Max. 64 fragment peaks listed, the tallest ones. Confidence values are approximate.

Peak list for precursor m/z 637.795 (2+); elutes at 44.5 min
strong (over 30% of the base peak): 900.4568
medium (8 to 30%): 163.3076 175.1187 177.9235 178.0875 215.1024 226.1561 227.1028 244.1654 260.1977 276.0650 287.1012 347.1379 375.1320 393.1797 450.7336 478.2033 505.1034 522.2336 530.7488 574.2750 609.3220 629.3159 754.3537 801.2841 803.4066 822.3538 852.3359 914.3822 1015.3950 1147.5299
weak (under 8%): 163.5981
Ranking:
1. VDC(cam)PGHADYIK: very strong, 99%
Chemical formula: C55H83N15O18S
Monoisotopic mass: 1273.5761 Da
Bond coverage: 6 of 10
Source protein: Elongation factor Tu (tufA, O66429)
Organism: Aquifex aeolicus
Neutral mass: 1273.575 Da
Peak assignments:
215.1024 b2+
260.1977 y2+
276.0650 internal-DC(cam)
347.1379 a3+
375.1320 b3+
450.7336 y8++
478.2033 internal-PGHAD
522.2336 y9-NH3++
530.7488 y9++
609.3220 y5+
803.4066 y7+
852.3359 b8+
900.4568 y8+
1015.3950 b9+

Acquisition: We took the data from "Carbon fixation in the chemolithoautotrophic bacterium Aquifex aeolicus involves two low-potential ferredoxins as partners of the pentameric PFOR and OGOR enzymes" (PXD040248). Species sampled: Aquifex aeolicus. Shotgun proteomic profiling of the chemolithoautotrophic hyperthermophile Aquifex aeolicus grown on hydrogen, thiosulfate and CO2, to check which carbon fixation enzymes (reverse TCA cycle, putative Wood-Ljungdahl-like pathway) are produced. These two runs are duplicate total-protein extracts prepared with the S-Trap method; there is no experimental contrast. Experimental condition: strain: VF5; material: cells; medium: SME mineral medium with thiosulfate under H2/CO2; time: late exponential phase; extract: total protein extract (5% SDS), S-Trap digestion. Protease: trypsin. MS instrument: Q Exactive | fragmentation: HCD.